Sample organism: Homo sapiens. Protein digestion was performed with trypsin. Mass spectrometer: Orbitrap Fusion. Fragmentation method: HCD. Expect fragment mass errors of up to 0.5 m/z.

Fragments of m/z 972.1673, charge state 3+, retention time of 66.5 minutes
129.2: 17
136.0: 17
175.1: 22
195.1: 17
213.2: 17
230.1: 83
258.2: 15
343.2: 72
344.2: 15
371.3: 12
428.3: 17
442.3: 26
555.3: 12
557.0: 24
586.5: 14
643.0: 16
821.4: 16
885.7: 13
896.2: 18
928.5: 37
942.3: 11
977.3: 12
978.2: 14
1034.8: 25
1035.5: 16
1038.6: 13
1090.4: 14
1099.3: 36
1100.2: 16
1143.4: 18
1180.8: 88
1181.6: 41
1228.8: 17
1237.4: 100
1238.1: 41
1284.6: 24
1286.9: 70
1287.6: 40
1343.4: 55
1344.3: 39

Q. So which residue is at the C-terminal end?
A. Arginine, i.e. R.

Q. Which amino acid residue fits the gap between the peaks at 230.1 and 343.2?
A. They sit 113.1 apart, and that matches leucine or isoleucine (L/I) (residue mass 113.1).

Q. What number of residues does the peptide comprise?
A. 27 residues.

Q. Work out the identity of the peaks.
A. 1237.4 = y23++ | 1180.8 = y22++ | 230.1 = b2 | 343.2 = b3 | 1286.9 = y24++ | 1343.4 = y25++ | 1099.3 = y21++ | 442.3 = b4 | 1034.8 = y20++ | 1284.6 = y13 | 557.0 = y11++ | 175.1 = y1 | 213.2 = b2-NH3 | 136.0 = Imm-Y | 643.0 = y13++ | 821.4 = y16++ | 885.7 = y17++ | 371.3 = y8++ | 977.3 = y19++ | 555.3 = b5 | 942.3 = y18++

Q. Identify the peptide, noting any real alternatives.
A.
  TQLVLYENALKLEDGDIEEAPGAGGRR (secure)

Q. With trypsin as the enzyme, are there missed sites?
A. Yes: after K11 and R26 (2 in all).